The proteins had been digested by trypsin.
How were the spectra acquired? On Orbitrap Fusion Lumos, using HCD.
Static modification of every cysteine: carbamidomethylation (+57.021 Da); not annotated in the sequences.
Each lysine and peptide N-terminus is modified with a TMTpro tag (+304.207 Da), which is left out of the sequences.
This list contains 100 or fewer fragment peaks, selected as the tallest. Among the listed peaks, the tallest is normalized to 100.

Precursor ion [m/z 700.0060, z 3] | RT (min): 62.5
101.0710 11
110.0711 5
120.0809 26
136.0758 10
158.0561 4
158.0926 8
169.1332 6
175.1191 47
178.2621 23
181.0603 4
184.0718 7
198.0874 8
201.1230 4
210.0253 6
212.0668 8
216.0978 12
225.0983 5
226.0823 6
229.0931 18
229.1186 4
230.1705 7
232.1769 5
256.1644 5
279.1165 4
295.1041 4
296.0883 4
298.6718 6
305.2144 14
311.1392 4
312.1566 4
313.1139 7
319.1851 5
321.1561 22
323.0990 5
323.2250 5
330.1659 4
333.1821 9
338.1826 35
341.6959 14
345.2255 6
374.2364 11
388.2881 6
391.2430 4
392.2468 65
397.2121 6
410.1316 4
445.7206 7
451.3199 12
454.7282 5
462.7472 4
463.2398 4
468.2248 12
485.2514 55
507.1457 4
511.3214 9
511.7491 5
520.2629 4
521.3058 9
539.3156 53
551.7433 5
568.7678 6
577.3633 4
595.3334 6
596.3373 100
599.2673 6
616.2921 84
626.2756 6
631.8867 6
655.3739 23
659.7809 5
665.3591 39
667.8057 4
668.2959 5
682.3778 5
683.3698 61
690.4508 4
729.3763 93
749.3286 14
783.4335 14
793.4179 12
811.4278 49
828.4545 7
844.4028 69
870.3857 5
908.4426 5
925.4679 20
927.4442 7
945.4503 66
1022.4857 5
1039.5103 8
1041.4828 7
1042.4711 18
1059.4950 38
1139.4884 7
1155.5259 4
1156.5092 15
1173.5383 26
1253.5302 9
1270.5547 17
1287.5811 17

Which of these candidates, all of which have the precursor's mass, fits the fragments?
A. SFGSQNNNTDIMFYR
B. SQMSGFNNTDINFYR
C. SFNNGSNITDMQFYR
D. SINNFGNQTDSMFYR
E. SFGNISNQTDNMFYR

(A)
Matching b and y ions: 17 for A, 4 for B, 5 for C, 5 for D and 7 for E.

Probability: 99%
Peaks accounted for:
- b3, 596.3373
- y5, 729.3763
- y4, 616.2921
- y6, 844.4028
- y7, 945.4503
- b1, 392.2468
- b4, 683.3698
- y3, 485.2514
- b2, 539.3156
- b5, 811.4278
- y1, 175.1191
- b4-H2O, 665.3591
- y8, 1059.4950
- y2, 338.1826
- y9, 1173.5383
- imm(F), 120.0809
- a4, 655.3739
- y2-NH3, 321.1561
- b6, 925.4679
- y8-NH3, 1042.4711
- int NN, 229.0931
- y10, 1287.5811
- y10-NH3, 1270.5547
- y9-NH3, 1156.5092
- whole tag, 305.2144
- a5, 783.4335
- y3-NH3, 468.2248
- int SQ, 216.0978
- b5-H2O, 793.4179
- imm(Q), 101.0710
- imm(Y), 136.0758
- a2, 511.3214
- b2-H2O, 521.3058
- int SQ-H2O, 198.0874
- b7, 1039.5103
- y1-NH3, 158.0926
- y8-H2O, 1041.4828
- y7-H2O, 927.4442
- y4-NH3, 599.2673
- b7-NH3, 1022.4857
- b6-NH3, 908.4426
- int DI-CO, 201.1230
- int TDI-H2O, 312.1566
- int FY, 311.1392
- int TDI, 330.1659
- int DI, 229.1186
- int MF, 279.1165
- y9-H2O, 1155.5259